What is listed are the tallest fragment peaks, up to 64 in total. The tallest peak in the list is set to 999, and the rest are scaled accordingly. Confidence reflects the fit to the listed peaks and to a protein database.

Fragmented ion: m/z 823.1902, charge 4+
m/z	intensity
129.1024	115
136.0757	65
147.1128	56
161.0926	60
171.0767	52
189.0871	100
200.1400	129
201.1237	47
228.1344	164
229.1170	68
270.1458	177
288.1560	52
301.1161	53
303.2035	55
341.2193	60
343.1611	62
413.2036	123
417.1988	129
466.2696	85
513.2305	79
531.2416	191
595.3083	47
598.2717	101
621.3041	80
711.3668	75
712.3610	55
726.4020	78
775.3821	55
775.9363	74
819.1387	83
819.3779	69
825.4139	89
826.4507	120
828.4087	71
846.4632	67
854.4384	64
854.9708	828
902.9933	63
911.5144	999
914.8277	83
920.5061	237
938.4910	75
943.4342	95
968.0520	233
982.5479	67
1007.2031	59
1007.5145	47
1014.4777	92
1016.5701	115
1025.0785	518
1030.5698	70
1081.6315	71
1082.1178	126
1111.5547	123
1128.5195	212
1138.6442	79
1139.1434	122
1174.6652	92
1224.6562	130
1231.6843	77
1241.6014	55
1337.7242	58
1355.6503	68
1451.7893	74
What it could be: {"TSVENPSLDANINILGTVNILEKMKEYGVK": 0.99}
Backbone bonds with an ion: 22 of 29 | Stretches of unproven order: T1-S2, P6-L8, N19-I20, L21-E22, M24-K25, G28-V29
Peaks accounted for: y1 (147.11) | y3 (303.20) | y4 (466.27) | y5 (595.31) | y7 (854.44) | y8 (982.55) | y10 (1224.66) | y12 (1451.79) | y12(2+) (726.40) | y13(2+) (775.94) | y14(2+) (826.45) | y15(2+) (854.97) | y16(2+) (911.51) | y17(2+) (968.05) | y18(2+) (1025.08) | y19(2+) (1081.63) | y20(2+) (1138.64) | y22(2+) (1231.68) | y25(3+) (920.51) | b2 (189.09) | b3 (288.16) | b4 (417.20) | b5 (531.24) | b8 (828.41) | b9 (943.43) | b10 (1014.48) | b11 (1128.52) | b12 (1241.60) | b13 (1355.65) | y1-H2O (129.10) | y15-NH3(2+) (846.46) | y16-NH3(2+) (902.99) | y18-NH3(2+) (1016.57) | b2-H2O (171.08) | b3-H2O (270.15) | b5-H2O (513.23) | a2 (161.09) | NI-CO internal (200.14) | SL internal (201.12) | NI internal (228.13) | VE internal (229.12) | DAN internal (301.12) | INI internal (341.22) | VEN internal (343.16) | PSLD internal (413.20) | imm Y (136.08) | y20(2+) iso1 (1139.14)

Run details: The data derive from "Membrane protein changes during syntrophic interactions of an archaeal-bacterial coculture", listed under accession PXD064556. The study covers Nitratidesulfovibrio vulgaris str. Hildenborough and Methanococcus maripaludis S2. Experimental condition: treatment: monoculture; material: whole cells; medium: CCMA medium, anaerobic, 37 °C; time: stationary phase. Cleaved with trypsin. Spectra were recorded on Orbitrap Exploris 480 using HCD fragmentation.